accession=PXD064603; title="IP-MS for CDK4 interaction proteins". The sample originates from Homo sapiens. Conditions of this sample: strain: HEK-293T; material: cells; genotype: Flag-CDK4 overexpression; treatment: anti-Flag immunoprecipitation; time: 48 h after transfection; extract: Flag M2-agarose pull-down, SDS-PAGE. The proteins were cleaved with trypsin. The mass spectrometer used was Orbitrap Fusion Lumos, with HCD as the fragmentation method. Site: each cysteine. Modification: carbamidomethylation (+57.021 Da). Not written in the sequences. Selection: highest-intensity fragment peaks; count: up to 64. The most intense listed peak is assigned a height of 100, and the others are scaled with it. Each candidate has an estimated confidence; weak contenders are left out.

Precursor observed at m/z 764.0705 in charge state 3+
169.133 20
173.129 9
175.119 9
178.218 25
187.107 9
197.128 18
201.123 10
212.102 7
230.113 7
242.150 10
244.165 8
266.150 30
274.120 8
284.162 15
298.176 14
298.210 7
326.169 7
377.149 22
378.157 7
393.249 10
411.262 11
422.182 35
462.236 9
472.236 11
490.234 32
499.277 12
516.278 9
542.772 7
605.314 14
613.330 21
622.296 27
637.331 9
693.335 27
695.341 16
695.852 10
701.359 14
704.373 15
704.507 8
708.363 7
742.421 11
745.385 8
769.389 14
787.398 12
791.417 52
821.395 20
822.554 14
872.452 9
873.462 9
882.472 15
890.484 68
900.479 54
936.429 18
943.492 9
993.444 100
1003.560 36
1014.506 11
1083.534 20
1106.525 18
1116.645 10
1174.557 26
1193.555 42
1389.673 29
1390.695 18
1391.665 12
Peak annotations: 605.314: y(5); 704.373: y(6) +V; 791.417: y(7) +S; 890.484: y(8) +V; 1003.560: y(9) +I; 1116.645: y(10) +L; 872.452: b(9); 943.492: b(10) +A; 1014.506: b(11) +A; 1174.557: b(12) +C; 873.462: y(8)-NH3; 701.359: y(13)-NH3^2; 201.123: a(2); 212.102: int AAS-H2O; 230.113: int AAS
Candidates, best first:
1. IN[Deamidated]ALTAASEAACLIVSVDETIK (80%)
Observed mass: 2289.190 Da